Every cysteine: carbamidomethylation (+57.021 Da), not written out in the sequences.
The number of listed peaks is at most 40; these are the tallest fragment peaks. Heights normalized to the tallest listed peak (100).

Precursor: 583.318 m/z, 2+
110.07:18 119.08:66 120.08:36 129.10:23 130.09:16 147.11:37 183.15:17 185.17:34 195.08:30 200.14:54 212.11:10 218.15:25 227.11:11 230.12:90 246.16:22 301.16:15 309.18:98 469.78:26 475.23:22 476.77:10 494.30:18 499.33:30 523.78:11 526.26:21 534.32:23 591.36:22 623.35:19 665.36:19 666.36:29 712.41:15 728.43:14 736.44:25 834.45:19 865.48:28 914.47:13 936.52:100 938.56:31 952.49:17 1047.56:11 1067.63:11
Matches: {"TQAEIESFIK": "99%"}
Formula: C52H84N12O18
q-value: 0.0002
Source protein: Thioredoxin family protein (RAK27_15660, A0AAW9JU58)
Protein's organism: Carnobacterium maltaromaticum
Interpreted peaks:
* 936.52 = y8
* 230.12 = b2
* 147.11 = y1
* 120.08 = F immonium
* 865.48 = y7
* 736.44 = y6
* 129.10 = y1-H2O
* 623.35 = y5
* 494.30 = y4
* 130.09 = y1-NH3
* 301.16 = b3
* 523.78 = y9-H2O++
* 1047.56 = y9-NH3
* 212.11 = b2-H2O

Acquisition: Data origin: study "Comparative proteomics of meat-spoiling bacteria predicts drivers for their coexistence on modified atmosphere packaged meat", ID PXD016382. Sample conditions: material: bacterial cells; medium: meat simulation medium; time: exponential growth phase. The protein sample was treated with trypsin for digestion. Instrument: Q Exactive HF-X (fragmentation by HCD).